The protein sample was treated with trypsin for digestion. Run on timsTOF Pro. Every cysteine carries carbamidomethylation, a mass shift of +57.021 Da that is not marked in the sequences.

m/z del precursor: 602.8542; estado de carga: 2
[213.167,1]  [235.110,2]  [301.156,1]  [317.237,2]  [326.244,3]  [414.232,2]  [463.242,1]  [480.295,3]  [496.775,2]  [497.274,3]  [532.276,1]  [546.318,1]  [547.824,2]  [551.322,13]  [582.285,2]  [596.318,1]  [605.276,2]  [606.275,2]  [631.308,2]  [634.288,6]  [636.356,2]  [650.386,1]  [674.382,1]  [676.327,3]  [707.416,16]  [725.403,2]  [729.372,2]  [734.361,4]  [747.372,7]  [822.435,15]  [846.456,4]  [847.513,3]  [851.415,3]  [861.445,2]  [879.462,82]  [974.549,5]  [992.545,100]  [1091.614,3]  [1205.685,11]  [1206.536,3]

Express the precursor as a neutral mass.
Neutral mass = 2 × (m/z − 1.00728) = 1203.694 Da.

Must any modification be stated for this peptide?
No, nothing to report.

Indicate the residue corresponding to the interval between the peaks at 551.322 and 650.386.
gap=99.064; residue=valine (V); residue mass=99.068

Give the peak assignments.
y5 (551.32), y6 (650.39), y7 (707.42), y8 (822.44), y9 (879.46), y10 (992.55), y10^2+ (496.78), y11 (1091.61), y11^2+ (546.32), b3 (326.24), y9-H2O (861.45), y10-H2O (974.55), AY internal (235.11)

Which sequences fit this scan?
LVLGDGVAYAVK, 99%

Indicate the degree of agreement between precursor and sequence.
Since the calculated m/z is 602.8504, the error works out to +6.2 ppm.

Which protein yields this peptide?
Cytosol aminopeptidase domain-containing protein (L915_07025, W2H0K2), residues 383 to 394; number of other genes with the same peptide: 4.

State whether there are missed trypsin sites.
None were missed.

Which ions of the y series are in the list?
y5, y6, y7, y8, y9, y10 and y11.